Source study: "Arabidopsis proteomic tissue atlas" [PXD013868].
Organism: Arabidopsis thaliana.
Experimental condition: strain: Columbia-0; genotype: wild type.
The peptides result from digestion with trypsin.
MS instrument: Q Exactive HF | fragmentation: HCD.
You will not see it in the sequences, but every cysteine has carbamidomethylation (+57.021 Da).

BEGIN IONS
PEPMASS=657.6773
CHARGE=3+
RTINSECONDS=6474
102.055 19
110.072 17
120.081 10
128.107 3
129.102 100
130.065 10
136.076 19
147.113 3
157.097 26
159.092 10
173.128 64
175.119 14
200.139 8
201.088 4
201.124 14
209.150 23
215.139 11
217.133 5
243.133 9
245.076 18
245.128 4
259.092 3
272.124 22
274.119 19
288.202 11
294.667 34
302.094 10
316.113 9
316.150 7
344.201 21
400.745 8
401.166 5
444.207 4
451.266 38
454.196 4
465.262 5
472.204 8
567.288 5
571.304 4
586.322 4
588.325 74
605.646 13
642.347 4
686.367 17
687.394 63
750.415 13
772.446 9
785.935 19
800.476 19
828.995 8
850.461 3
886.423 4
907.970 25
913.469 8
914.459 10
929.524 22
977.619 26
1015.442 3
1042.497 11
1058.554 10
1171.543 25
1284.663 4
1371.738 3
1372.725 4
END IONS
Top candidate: GVDEAKAELEEIVHYLR
ID confidence: 99%
Calculated mass: 1970.0109 Da; Precursor mass error: -0.4 ppm; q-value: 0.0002; Observed mass: 1970.010 Da; Residues whose order the peaks leave open: G1-V2, A7-E8
Identified fragments:
  102.055 immonium E
  110.072 immonium H
  129.102 a2
  136.076 immonium Y
  157.097 b2
  175.119 y1
  200.139 internal AK
  201.088 internal EA
  215.139 internal EL-CO
  243.133 internal EL
  245.076 internal DE
  259.092 internal EE
  272.124 b3
  288.202 y2
  294.667 y4^2
  316.113 internal DEA
  344.201 y5^2
  400.745 y6^2
  401.166 b4
  444.207 a5
  451.266 y3
  454.196 b5-H2O
  465.262 y7^2
  472.204 b5
  571.304 y4-NH3
  586.322 y9^2
  588.325 y4
  605.646 y15^3
  686.367 y11^2
  687.394 y5
  750.415 y12^2
  785.935 y13^2
  800.476 y6
  850.461 y14^2
  907.970 y15^2
  913.469 b9
  929.524 y7
  1042.497 b10
  1058.554 y8
  1171.543 b11
  1371.738 y11